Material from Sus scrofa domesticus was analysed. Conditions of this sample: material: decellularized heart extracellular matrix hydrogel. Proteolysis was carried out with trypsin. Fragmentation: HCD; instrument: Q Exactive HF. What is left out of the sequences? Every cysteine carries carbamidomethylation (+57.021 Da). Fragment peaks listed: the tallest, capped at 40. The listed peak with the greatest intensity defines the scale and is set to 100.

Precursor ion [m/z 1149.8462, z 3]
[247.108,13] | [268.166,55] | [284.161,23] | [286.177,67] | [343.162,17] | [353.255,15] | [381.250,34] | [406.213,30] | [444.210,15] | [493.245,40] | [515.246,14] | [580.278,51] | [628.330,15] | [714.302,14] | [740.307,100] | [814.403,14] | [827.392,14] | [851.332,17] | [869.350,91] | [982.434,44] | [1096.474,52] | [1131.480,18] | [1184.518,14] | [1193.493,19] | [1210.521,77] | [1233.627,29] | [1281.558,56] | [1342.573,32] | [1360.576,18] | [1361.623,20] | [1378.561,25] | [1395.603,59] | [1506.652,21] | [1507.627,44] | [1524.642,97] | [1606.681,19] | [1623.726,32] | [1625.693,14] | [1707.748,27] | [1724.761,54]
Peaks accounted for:
- 268.166: b3-H2O
- 286.177: b3
- 343.162: internal IND
- 381.250: b4-H2O
- 406.213: y3
- 444.210: internal TIND
- 493.245: y4
- 580.278: y5
- 628.330: b6
- 740.307: y6
- 814.403: b8
- 851.332: y7-H2O
- 869.350: y7
- 982.434: y8
- 1096.474: y9
- 1131.480: b11
- 1184.518: b12-H2O
- 1193.493: y10-NH3
- 1210.521: y10
- 1281.558: y11
- 1342.573: b14-H2O
- 1360.576: b14
- 1395.603: y12
- 1507.627: y13-NH3
- 1524.642: y13
- 1606.681: b16-H2O
- 1623.726: y14
- 1707.748: y15-NH3
- 1724.761: y15
Plausible peptides:
- ALTINDADDSDAGTYTVTVENANNLECSSCVK (0.99)
Mods: only the fixed ones
Calculated mass: 3446.5090 Da
Precursor error: +2.3 ppm
Share of listed intensity explained: 86%
Bonds covered: 18 of 31
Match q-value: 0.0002